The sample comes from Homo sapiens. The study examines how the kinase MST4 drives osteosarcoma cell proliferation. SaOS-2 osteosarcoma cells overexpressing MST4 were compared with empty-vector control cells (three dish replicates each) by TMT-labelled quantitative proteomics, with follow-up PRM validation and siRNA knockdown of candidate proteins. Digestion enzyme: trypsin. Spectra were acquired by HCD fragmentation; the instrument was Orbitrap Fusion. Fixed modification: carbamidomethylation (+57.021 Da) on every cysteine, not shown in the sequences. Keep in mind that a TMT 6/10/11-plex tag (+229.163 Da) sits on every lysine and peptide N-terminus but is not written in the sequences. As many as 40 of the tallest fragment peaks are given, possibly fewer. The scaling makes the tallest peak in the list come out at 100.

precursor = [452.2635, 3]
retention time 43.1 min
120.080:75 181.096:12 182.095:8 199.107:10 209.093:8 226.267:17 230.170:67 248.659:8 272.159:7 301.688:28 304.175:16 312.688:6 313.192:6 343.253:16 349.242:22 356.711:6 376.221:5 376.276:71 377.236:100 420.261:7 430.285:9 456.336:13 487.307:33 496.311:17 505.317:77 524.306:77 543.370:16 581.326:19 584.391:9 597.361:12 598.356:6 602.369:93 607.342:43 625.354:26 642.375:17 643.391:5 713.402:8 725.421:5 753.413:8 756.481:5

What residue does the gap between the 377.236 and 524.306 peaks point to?
Observed 147.070, residue mass 147.068, matched to phenylalanine (F).

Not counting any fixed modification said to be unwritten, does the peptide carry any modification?
Modifications to report: none.

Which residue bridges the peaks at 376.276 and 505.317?
The residue matching the gap of 129.041 is glutamate (E), residue mass 129.043.

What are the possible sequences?
FFTQPEK (very strong)

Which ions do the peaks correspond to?
376.28 -> y1; 505.32 -> y2; 602.37 -> y3; 301.69 -> y3++; 377.24 -> b1; 524.31 -> b2; 625.35 -> b3; 753.41 -> b4; 487.31 -> y2-H2O; 713.40 -> y4-NH3; 356.71 -> y4-H2O++; 607.34 -> b3-H2O; 349.24 -> a1; 496.31 -> a2; 597.36 -> a3; 725.42 -> a4; 120.08 -> Imm-F; 230.17 -> whole tag

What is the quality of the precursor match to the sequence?
The m/z calculates to 452.2639, so the error is -0.9 ppm.

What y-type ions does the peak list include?
y1, y2 and y3.

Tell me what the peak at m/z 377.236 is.
m/z 377.236 = b1; the first residue (F), charge 1+.

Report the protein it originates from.
Sister chromatid cohesion protein PDS5 homolog A (PDS5A, Q29RF7), residues 1107 to 1113.